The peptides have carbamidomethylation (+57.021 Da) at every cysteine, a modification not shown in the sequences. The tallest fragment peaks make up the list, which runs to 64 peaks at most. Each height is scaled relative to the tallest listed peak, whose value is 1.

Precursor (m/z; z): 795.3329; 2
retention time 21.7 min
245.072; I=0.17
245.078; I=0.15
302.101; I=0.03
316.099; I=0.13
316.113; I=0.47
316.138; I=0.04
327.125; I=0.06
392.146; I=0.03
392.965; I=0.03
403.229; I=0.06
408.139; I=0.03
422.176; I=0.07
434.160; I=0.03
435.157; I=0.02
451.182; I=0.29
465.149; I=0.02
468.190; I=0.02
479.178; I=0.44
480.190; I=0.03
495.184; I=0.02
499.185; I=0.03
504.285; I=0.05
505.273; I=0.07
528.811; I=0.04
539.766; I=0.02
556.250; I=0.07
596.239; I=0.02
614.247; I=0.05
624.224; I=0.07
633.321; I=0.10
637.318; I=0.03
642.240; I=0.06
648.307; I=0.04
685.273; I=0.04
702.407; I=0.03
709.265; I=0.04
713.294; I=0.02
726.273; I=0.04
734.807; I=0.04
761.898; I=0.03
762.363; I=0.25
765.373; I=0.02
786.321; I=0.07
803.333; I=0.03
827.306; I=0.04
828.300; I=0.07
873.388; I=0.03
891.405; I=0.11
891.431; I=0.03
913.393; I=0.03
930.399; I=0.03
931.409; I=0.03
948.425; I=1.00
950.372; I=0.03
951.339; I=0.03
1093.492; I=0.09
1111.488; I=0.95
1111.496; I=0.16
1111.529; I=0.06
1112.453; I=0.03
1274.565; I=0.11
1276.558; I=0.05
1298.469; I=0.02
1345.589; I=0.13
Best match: DEAYYGEEETEVR
Reliability: 99%
PTMs: none
Explained intensity: 71%
Cleavages seen: 8 of 12
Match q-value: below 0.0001
From protein: Methionine--tRNA ligase (metG, Q57DD3)
Organism: Brucella abortus
Neutral mass: 1588.651 Da
Order not fixed by the main ion series: D1-E2, E9-T10, E11-R13
Annotation: 403.23: y3, 633.32: y5, 762.36: y6, 891.41: y7, 948.43: y8, 1111.49: y9, 556.25: y9++, 1274.57: y10, 1345.59: y11, 245.08: b2, 316.11: b3, 479.18: b4, 642.24: b5, 828.30: b7, 873.39: y7-H2O, 931.41: y8-NH3, 624.22: b5-H2O, 1298.47: b11-H2O, 451.18: a4, 614.25: a5, 786.32: precursor-H2O++

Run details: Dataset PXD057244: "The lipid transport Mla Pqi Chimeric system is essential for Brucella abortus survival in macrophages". Taxon: Brucella abortus. Conditions of this sample: material: cell lysate; extract: Strep-tag affinity pull-down of MpcA (MagStrep XT beads). Proteins were cut into peptides with trypsin. Instrument = timsTOF Pro.